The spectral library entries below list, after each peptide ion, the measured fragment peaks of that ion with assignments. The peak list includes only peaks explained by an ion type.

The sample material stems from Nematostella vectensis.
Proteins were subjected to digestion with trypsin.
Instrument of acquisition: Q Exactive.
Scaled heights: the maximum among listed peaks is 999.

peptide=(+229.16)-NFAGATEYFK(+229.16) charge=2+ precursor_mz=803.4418
m/z 230.169: 999 = intact tag, m/z 376.274: 358 = y1, m/z 344.212: 295 = b1, m/z 491.279: 178 = b2, m/z 523.342: 156 = y2
m/z 120.080: 133 = immonium F, m/z 686.405: 120 = y3, m/z 562.317: 115 = b3, m/z 619.339: 111 = b4, m/z 136.075: 109 = immonium Y
m/z 463.285: 104 = a2, m/z 690.375: 103 = b5, m/z 316.216: 100 = a1, m/z 920.462: 87 = b7, m/z 916.499: 67 = y5
m/z 1044.554: 58 = y7, m/z 1083.526: 53 = b8, m/z 1115.589: 44 = y8, m/z 791.421: 44 = b6, m/z 815.448: 41 = y4
m/z 662.381: 36 = a5, m/z 1262.649: 31 = y9, m/z 102.055: 29 = immonium E, m/z 902.456: 24 = b7-H2O, m/z 987.529: 24 = y6
m/z 899.475: 21 = y5-NH3, m/z 1055.529: 21 = a8, m/z 1230.596: 18 = b9, m/z 892.468: 17 = a7, m/z 359.250: 16 = y1-NH3
Match confidence: 99%

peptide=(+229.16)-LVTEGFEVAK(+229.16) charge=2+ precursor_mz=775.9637
m/z 230.169: 999 = intact tag, m/z 343.253: 715 = b1, m/z 442.321: 454 = b2, m/z 376.274: 388 = y1, m/z 447.311: 376 = y2
m/z 1109.600: 359 = y8, m/z 879.510: 324 = y6, m/z 1005.542: 320 = b7, m/z 315.258: 312 = a1, m/z 1208.668: 259 = y9
m/z 546.379: 242 = y3, m/z 672.410: 224 = b4, m/z 1104.610: 192 = b8, m/z 543.368: 177 = b3, m/z 675.421: 150 = y4
m/z 729.431: 144 = b5, m/z 1008.552: 140 = y7, m/z 876.499: 137 = b6, m/z 766.955: 123 = prec-H2O++, m/z 1175.647: 118 = b9
m/z 414.326: 102 = a2, m/z 822.488: 84 = y5, m/z 848.504: 79 = a6, m/z 644.415: 70 = a4, m/z 977.547: 50 = a7
m/z 120.081: 37 = immonium F, m/z 654.400: 37 = b4-H2O, m/z 990.541: 33 = y7-H2O, m/z 1076.614: 26 = a8, m/z 657.410: 22 = y4-H2O
m/z 515.375: 21 = a3, m/z 334.138: 20 = int EGF, m/z 525.358: 20 = b3-H2O, m/z 1190.659: 15 = y9-H2O, m/z 1091.587: 14 = y8-H2O
m/z 102.055: 14 = immonium E, m/z 201.122: 13 = int VT, m/z 987.532: 12 = b7-H2O, m/z 205.096: 12 = int GF, m/z 277.117: 11 = int FE
m/z 288.118: 11 = int TEG, m/z 463.180: 11 = int EGFE, m/z 861.499: 10 = y6-H2O
Match confidence: 99%

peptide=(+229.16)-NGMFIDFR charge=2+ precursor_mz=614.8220
m/z 322.186: 999 = y2, m/z 907.451: 316 = b6, m/z 175.118: 226 = y1, m/z 120.080: 211 = immonium F, m/z 230.169: 177 = intact tag
m/z 679.341: 173 = b4, m/z 532.273: 151 = b3, m/z 305.160: 96 = y2-NH3, m/z 158.092: 67 = y1-NH3, m/z 401.233: 65 = b2
m/z 344.212: 63 = b1, m/z 792.424: 62 = b5, m/z 651.346: 53 = a4, m/z 504.278: 50 = a3, m/z 112.087: 37 = immonium R-NH3
m/z 235.106: 30 = int DF-CO, m/z 316.217: 29 = a1, m/z 885.426: 23 = y7, m/z 420.187: 22 = y3-NH3, m/z 890.423: 22 = b6-NH3
m/z 764.431: 21 = a5, m/z 606.306: 19 = prec-NH3++, m/z 437.213: 12 = y3, m/z 263.102: 10 = int DF
Match confidence: 99%